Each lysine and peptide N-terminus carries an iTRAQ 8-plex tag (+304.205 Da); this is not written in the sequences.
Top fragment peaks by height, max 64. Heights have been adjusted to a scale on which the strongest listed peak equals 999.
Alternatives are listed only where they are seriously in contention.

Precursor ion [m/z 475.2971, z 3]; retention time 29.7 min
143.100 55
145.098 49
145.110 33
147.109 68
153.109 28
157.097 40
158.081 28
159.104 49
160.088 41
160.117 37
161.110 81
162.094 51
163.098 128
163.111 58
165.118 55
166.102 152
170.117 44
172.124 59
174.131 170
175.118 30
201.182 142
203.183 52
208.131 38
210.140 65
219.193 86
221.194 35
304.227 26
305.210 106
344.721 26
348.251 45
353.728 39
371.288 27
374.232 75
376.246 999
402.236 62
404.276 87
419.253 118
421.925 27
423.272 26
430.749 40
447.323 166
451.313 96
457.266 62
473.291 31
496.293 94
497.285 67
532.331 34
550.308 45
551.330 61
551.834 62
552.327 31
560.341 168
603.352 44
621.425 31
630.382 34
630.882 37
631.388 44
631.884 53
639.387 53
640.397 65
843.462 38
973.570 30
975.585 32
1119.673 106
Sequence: NVR(me)DGIK (less likely); else NVRD(me)GIK (less likely)
Too few site-determining ions to place the modification firmly.
Observed mass: 1422.869 Da
Fragment assignments, taking the likeliest candidate: 305.210 -> cleaved tag | 344.721 -> b3 2+ | 402.236 -> b4 2+ | 419.253 -> b1 | 430.749 -> b5 2+ | 451.313 -> y1 | 621.425 -> y3 | 843.462 -> b5-NH3 | 973.570 -> b6

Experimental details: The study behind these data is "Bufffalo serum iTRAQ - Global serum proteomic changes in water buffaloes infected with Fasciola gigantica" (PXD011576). In terms of species, the sample is from Bos taurus. The sample: material: serum; extract: abundant protein depletion (ProteoMiner), tryptic peptides. The proteins underwent trypsin digestion. MS instrument: LTQ Orbitrap | fragmentation: HCD.